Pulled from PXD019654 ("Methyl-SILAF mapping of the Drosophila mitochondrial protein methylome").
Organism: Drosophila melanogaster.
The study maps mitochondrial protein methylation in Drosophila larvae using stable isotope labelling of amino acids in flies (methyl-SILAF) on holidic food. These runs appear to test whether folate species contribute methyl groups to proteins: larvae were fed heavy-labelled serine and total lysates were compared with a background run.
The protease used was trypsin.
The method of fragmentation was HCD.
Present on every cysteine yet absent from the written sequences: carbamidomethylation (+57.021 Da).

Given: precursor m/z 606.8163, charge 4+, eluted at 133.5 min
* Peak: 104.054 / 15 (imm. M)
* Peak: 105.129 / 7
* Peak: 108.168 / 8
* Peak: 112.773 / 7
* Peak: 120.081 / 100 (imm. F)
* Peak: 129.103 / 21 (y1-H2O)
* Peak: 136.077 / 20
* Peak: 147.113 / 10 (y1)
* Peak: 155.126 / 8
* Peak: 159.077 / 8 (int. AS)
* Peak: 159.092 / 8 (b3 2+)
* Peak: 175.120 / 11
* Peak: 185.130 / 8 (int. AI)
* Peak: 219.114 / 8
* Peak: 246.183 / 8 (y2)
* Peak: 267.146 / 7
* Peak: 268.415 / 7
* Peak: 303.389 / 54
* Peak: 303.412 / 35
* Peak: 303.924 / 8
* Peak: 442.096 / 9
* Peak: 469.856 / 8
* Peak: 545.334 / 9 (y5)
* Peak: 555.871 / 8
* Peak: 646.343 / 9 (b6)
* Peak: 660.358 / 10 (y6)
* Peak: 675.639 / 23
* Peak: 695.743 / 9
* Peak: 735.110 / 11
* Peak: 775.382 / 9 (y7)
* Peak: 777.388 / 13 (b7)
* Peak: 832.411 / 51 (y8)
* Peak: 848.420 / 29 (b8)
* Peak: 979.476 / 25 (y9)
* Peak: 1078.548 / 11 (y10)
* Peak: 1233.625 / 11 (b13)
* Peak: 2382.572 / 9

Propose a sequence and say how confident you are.
KSTLTDMAIASGGIVFGDDADLVK
Probability correct: 0.99

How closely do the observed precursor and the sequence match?
Expected m/z 606.8136; deviation +4.4 ppm.

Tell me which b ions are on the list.
b3, b6, b7, b8 and b13.